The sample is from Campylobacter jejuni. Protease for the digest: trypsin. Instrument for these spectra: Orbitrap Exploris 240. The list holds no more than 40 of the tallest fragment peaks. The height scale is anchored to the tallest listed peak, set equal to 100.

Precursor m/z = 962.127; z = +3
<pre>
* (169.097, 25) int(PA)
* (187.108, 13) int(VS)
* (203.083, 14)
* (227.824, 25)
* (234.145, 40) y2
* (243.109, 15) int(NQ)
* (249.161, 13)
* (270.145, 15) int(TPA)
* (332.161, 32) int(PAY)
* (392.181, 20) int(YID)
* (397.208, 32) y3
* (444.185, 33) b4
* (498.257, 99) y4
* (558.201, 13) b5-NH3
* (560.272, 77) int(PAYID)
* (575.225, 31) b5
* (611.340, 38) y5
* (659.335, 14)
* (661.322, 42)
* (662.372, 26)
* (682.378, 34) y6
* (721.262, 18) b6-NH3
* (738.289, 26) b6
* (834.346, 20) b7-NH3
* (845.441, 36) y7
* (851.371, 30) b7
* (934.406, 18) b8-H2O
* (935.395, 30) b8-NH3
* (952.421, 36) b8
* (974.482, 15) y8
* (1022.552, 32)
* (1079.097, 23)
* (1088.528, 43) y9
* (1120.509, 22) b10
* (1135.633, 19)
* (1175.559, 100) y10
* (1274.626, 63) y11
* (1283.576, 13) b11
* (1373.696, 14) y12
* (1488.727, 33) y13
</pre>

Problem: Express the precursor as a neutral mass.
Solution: 2883.359 Da = 3 × (m/z − 1.00728).

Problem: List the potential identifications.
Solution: NSNQMYITPAYIDVVSNEYAITYSK (99%)

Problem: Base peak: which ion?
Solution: m/z 1175.559, ion y10, the last 10 residues (SNEYAITYSK), charge 1+.

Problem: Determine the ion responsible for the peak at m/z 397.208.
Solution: m/z 397.208 is y3: the last 3 residues (YSK), charge 1+.

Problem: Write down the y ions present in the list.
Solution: y2, y3, y4, y5, y6, y7, y8, y9, y10, y11, y12 and y13.